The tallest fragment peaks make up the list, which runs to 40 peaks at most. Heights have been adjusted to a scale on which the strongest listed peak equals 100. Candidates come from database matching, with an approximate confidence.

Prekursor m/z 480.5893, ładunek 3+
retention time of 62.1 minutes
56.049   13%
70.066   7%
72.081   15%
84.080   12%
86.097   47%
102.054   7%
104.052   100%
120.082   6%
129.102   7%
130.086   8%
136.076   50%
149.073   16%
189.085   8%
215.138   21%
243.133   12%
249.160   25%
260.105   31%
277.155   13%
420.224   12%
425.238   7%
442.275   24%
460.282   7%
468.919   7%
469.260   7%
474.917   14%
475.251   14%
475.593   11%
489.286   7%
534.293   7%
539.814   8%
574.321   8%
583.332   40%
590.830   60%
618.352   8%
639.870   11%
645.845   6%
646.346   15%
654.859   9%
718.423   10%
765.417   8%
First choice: MQLEVELHALEK 90%
PTMs: none
Formula: C63H106N16O20S
Explained intensity: 56%
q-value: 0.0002
Source protein: Chaperone protein (L484_004713, W9RSC3)
Measured neutral mass: 1438.746 Da
Fragment matches: imm V at 72.081, imm K-NH3 at 84.080, imm L/I at 86.097, imm E at 102.054, imm M at 104.052, y1-H2O at 129.102, y1-NH3 at 130.086, internal LE-CO at 215.138, internal LE at 243.133, b2 at 260.105, y4 at 460.282, p-NH3+++ at 474.917, p-NH3+++ iso1 at 475.251, y9++ at 534.293, y10++ at 590.830, y11-H2O++ at 645.845, y11-NH3++ at 646.346, y11++ at 654.859

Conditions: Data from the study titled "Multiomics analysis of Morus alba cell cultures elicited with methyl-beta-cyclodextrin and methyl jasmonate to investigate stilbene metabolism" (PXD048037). The sample was prepared from Morus alba. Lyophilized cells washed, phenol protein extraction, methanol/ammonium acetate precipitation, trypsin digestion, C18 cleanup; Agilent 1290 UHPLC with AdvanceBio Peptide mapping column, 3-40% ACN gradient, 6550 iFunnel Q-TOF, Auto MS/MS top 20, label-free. Conditions of this sample: material: suspension culture cells; extract: total protein, phenol extraction, tryptic digest; time: 24 h. Cleavage enzyme: trypsin. Spectra were acquired by CID fragmentation; the instrument was 6550 iFunnel Q-TOF LC/MS.